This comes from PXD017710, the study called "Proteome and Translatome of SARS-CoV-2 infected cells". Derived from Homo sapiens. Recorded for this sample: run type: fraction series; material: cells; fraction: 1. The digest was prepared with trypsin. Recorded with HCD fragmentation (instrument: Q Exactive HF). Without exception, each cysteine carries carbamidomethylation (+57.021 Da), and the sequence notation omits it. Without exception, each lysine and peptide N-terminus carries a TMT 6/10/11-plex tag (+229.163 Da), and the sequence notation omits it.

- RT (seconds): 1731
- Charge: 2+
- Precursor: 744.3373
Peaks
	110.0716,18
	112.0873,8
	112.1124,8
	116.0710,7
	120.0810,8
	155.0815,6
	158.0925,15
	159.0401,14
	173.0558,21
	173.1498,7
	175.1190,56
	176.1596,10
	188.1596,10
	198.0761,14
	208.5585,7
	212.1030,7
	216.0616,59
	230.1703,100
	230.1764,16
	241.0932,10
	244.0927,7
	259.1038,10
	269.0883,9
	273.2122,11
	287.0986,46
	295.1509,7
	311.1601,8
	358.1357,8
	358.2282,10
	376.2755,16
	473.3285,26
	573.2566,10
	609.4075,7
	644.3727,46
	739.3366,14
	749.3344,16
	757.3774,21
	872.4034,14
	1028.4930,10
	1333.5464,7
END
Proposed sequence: MEGSDFESSGGR, tentative, 60%
Observed mass: 1486.660 Da
Labelled peaks:
- 175.1190: y1
- 739.3366: y7
- 749.3344: b5
- 158.0925: y1-NH3
- 112.0873: immonium R-NH3
- 120.0810: immonium F
- 230.1703: tag ion